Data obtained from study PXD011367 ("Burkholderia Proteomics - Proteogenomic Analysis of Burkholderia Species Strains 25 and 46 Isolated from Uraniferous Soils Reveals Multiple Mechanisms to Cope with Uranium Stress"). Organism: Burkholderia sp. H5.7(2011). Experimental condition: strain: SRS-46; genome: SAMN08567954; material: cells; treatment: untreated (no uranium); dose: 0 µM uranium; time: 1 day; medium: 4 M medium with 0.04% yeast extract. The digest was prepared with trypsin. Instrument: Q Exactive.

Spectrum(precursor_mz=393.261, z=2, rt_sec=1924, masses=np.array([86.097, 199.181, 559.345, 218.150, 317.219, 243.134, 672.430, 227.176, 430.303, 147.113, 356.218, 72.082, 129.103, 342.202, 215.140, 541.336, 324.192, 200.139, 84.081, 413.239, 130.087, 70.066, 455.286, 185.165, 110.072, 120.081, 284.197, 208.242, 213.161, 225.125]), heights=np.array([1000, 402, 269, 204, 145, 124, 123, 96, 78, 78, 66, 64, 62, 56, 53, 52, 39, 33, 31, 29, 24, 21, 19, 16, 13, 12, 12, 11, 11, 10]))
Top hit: LLEIVAK, secure, 99%
PTMs: none
Chemical formula: C37H68N8O10
Intensity explained: 98%
Backbone bonds with an ion: 6 of 6
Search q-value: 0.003
Measured neutral mass: 784.507 Da
Ion assignments: 147.11 (y1), 218.15 (y2), 317.22 (y3), 430.30 (y4), 559.35 (y5), 672.43 (y6), 227.18 (b2), 356.22 (b3), 129.10 (y1-H2O), 130.09 (y1-NH3), 200.14 (y2-H2O), 541.34 (y5-H2O), 199.18 (a2), 185.17 (int. IV-CO), 213.16 (int. IV), 215.14 (int. LE-CO), 225.13 (int. LE-H2O), 243.13 (int. LE), 284.20 (int. IVA), 324.19 (int. EIV-H2O), 342.20 (int. EIV), 413.24 (int. EIVA), 455.29 (int. LEIV), 72.08 (imm V), 84.08 (imm K-NH3), 86.10 (imm L/I)